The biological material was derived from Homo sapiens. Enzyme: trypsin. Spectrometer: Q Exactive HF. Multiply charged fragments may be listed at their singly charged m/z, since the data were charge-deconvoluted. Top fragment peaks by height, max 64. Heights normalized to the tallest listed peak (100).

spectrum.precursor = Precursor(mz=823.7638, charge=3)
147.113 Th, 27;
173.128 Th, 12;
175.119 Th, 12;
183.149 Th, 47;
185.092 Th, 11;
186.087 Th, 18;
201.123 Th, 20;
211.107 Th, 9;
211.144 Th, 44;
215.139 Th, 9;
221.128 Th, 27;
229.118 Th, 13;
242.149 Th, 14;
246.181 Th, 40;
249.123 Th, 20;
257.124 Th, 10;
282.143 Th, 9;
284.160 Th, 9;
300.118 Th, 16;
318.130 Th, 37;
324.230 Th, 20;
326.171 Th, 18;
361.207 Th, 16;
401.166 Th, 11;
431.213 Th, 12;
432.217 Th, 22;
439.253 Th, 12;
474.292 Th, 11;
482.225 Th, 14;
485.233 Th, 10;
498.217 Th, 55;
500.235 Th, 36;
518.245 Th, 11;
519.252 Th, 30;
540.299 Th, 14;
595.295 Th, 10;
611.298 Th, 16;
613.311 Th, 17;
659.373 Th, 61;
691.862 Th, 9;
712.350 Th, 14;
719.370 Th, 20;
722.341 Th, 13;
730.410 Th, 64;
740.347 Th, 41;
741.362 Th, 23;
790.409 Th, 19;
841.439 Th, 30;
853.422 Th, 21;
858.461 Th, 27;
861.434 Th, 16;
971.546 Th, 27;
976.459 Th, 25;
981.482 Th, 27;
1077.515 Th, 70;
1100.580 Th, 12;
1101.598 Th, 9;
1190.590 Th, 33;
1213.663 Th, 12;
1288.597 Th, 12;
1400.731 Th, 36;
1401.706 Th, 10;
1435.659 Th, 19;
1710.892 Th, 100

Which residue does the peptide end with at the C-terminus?
Residue: lysine (K).

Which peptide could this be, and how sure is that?
TTDLSIQPPSTDLELQAGQLDVK, 0.99

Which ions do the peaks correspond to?
ion	m/z
y16	1710.892
y7	730.410
y6	659.373
int(PPSTD)	498.217
y2	246.181
b3	318.130
b5-H2O	500.235
y8-NH3	841.439
y1	147.113
y9	971.546
y8	858.461
y3	361.207
b3-H2O	300.118
b4	431.213
int(PSTD)	401.166
b5	518.245
y4	474.292
b2-H2O	185.092
int(QAG)	257.124
int(PPS)	282.143

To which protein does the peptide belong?
Protein AHNAK2 (AHNAK2, Q8IVF2), residues 1373 to 1395.

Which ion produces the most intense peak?
That peak, m/z 1710.892, is y16: the last 16 residues (PPSTDLELQAGQLDVK), charge 1+.